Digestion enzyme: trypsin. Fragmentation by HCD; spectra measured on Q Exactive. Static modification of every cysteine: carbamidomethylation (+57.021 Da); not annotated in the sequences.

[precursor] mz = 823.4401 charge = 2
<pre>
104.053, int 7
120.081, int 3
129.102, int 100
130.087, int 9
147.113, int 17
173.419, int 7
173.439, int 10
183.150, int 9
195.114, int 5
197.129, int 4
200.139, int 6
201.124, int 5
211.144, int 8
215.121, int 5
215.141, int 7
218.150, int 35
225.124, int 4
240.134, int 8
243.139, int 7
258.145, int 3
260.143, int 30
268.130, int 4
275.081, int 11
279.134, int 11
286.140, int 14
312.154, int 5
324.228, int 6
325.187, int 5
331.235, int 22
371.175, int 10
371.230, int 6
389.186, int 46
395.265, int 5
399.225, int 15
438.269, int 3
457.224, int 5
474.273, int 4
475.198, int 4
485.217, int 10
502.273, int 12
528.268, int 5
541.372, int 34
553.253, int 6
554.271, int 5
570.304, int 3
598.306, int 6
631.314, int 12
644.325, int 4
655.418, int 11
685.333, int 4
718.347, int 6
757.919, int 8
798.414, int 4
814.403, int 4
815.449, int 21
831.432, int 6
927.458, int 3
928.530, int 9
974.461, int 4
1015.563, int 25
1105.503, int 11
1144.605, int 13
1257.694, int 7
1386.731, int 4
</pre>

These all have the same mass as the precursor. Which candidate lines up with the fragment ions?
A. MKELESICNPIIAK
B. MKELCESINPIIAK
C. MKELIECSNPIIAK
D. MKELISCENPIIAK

Candidate A.

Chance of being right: 99%
Explained peaks: 104.053 -> imm M, 129.102 -> y1-H2O, 130.087 -> y1-NH3, 147.113 -> y1, 183.150 -> PI-CO internal, 200.139 -> y2-H2O, 201.124 -> y2-NH3, 211.144 -> PI internal, 218.150 -> y2, 240.134 -> KE-H2O internal, 258.145 -> KE internal, 260.143 -> b2, 275.081 -> CN internal, 324.228 -> PII internal, 325.187 -> NPI internal, 331.235 -> y3, 371.175 -> b3-H2O, 371.230 -> KEL internal, 389.186 -> b3, 395.265 -> PIIA internal, 438.269 -> NPII internal, 474.273 -> a4, 475.198 -> SICN internal, 485.217 -> ICNP internal, 502.273 -> b4, 541.372 -> y5, 553.253 -> b9^2, 631.314 -> b5, 655.418 -> y6, 718.347 -> b6, 757.919 -> y13^2, 798.414 -> y7-NH3, 814.403 -> b7-NH3, 815.449 -> y7, 831.432 -> b7, 928.530 -> y8, 1015.563 -> y9, 1105.503 -> b9, 1144.605 -> y10, 1257.694 -> y11, 1386.731 -> y12